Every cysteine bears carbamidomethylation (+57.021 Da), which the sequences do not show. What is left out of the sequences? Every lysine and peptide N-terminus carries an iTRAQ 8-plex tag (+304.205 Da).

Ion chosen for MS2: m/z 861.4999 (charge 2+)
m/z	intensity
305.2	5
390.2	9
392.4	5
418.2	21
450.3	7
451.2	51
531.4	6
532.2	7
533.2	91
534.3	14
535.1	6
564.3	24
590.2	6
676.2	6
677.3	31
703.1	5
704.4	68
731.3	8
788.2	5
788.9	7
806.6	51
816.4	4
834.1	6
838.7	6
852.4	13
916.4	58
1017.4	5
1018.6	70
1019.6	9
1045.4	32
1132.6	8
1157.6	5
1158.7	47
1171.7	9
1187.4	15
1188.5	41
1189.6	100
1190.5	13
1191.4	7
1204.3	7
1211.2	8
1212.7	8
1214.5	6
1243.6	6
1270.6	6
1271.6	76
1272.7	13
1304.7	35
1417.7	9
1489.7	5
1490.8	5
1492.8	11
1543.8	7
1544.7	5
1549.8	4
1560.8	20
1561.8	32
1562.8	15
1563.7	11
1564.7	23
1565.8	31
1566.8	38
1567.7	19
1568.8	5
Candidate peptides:
1. IDGNPDELIK - 99%
Error: +1.8 ppm; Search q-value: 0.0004; Protein match: Proteasome subunit alpha type-6 (PRE5, P40302); Location: 182-191; Observed mass: 1720.985 Da; Order taken from the database: P5-D6
Ions assigned: 390.2 = a1, 418.2 = b1, 451.2 = y1, 533.2 = b2, 534.3 = b2 isotope, 564.3 = y2, 590.2 = b3, 676.2 = a4, 677.3 = y3, 704.4 = b4, 806.6 = y4, 852.4 = precursor-H2O²⁺, 916.4 = b6, 1017.4 = a7, 1018.6 = y6, 1019.6 = y6 isotope, 1045.4 = b7, 1132.6 = y7, 1158.7 = b8, 1171.7 = y8-H2O, 1189.6 = y8, 1190.5 = y8 isotope, 1243.6 = a9, 1271.6 = b9, 1272.7 = b9 isotope, 1304.7 = y9

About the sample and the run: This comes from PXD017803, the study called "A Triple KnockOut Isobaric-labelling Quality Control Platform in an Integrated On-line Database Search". Derived from Saccharomyces cerevisiae. Enzyme used for proteolysis: trypsin. Which fragmentation method? CID. Fragment m/z values are accurate only to about 0.5.